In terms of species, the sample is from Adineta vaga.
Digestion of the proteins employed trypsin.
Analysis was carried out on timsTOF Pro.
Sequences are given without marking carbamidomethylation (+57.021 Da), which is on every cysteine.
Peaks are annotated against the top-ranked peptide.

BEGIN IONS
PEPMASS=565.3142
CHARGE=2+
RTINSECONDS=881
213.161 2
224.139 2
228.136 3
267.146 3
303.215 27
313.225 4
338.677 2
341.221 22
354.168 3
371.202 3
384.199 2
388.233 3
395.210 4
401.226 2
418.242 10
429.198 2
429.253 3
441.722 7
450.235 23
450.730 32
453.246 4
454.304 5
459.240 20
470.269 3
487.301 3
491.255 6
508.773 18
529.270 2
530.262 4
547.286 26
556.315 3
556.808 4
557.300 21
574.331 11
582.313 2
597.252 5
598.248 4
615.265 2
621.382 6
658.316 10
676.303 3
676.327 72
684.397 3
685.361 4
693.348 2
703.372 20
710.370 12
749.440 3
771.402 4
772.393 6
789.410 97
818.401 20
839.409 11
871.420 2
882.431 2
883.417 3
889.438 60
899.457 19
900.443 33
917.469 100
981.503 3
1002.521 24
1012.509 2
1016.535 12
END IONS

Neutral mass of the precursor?
By the relation M = (m/z − 1.00728) × 2, M is 1128.614 Da.

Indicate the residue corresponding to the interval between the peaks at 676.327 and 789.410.
The difference is 113.083, which corresponds to leucine or isoleucine (L/I), residue mass 113.084.

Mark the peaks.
{"213.161": "b2", "228.136": "internal VQ", "303.215": "y2", "313.225": "a3", "341.221": "b3", "395.210": "y6(2+)", "418.242": "y3", "450.235": "y7-H2O(2+)", "450.730": "y7-NH3(2+)", "454.304": "b4", "459.240": "y7(2+)", "508.773": "y8(2+)", "529.270": "y4-H2O", "530.262": "y4-NH3", "547.286": "y4", "556.315": "p-H2O(2+)", "556.808": "p-NH3(2+)", "658.316": "y5-H2O", "676.327": "y5", "771.402": "y6-H2O", "772.393": "y6-NH3", "789.410": "y6", "899.457": "y7-H2O", "900.443": "y7-NH3", "917.469": "y7", "1016.535": "y8"}

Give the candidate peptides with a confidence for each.
LVQLEEDKR
Probability: 99%
Not ruled out: -

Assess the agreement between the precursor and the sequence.
Theoretical m/z 565.3142; mass error 0.0 ppm.

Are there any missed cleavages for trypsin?
Missed sites: 1, after K8.